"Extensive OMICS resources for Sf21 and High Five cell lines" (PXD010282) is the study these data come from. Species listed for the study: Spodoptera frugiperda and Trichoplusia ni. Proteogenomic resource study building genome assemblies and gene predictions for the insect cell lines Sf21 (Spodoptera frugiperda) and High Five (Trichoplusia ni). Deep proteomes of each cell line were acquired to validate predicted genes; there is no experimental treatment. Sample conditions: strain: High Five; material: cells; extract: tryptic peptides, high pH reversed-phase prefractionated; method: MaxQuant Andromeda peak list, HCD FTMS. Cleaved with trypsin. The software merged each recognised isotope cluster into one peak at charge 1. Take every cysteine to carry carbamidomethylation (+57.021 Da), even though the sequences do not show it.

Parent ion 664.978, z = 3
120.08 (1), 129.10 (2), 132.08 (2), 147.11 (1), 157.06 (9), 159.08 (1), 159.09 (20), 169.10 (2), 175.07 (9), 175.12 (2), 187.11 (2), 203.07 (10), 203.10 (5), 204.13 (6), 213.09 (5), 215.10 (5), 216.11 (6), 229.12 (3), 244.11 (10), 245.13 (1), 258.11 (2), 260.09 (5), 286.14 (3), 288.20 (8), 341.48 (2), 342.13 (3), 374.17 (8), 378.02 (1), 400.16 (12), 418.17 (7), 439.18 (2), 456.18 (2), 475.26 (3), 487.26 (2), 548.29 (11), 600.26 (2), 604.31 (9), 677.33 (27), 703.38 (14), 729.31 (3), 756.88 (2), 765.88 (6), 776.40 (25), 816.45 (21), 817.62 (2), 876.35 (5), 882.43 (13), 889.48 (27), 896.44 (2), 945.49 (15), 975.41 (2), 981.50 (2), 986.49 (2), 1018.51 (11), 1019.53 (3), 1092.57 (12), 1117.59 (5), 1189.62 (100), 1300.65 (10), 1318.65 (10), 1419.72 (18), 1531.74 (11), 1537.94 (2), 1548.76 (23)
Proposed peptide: VDAADQEM[+15.9949]VELVEMEIR - 0.99
Mods: oxidation on M8
Molecular formula: C82H137N21O32S2
Matched intensity: 25%
Backbone bonds with an ion: 12 of 16
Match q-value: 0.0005
From protein: Elongation factor Tu (LOC113491704, A0A7E5V8K9)
Position in protein: 185-201
Taxon: Trichoplusia ni
Fragment annotation: y1 at 175.12 | a2 at 187.11 | b2 at 215.10 | internal DAA at 258.11 | b3 at 286.14 | y2 at 288.20 | y4 at 548.29 | b6 at 600.26 | y5 at 677.33 | b7 at 729.31 | y6 at 776.40 | b8 at 876.35 | y7 at 889.48 | b9 at 975.41 | y8 at 1018.51 | y9 at 1117.59